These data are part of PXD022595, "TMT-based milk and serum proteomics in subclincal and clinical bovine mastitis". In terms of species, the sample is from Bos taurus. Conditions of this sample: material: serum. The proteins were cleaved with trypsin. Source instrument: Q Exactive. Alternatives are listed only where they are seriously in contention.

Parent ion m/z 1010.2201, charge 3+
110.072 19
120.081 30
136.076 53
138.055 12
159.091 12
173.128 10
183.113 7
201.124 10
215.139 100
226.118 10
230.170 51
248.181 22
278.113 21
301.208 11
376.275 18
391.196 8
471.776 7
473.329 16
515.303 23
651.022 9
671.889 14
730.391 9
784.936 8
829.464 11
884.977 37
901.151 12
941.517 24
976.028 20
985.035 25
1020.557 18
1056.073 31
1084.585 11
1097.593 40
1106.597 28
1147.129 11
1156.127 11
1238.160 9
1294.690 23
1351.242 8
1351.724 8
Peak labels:
mz,ion
215.14,y2 +PV
301.21,b1 +(tmt)-A
515.30,b3 +VD
730.39,b5 +QS
829.46,b6 +V
671.89,b10 2+
784.94,b12 2+ +PE
884.98,b14 2+ +AE
941.52,b15 2+ +L
985.04,b16 2+ +S
1020.56,b17 2+ +A
1056.07,b18 2+ +A
1106.60,b19 2+ +T
1156.13,b20 2+ +V
1294.69,b22 2+ +YN
976.03,b16-H2O 2+
1097.59,b19-H2O 2+
1147.13,b20-H2O 2+
173.13,LS-CO internal
183.11,LS-H2O internal
201.12,LS internal
278.11,YN internal
391.20,YNL internal
136.08,Y immonium
230.17,intact tag
Candidates:
  (tmt)-AVDQSVLLMRPEAELSAATVYNLLPV - 99%
Mods: a TMT 6/10/11-plex tag on the N-terminus
Molecular formula: C133[13C]4H227N32[15N]O41S
Precursor error: -4.4 ppm
Source protein: Alpha-2-macroglobulin (A2M, Q7SIH1)
Position in protein: 599-624
Taxon: Bos taurus
Residues the ladder does not order: V2-D3, Q4-S5, L7-R10, P11-E12, A13-E14, Y21-N22, P25-V26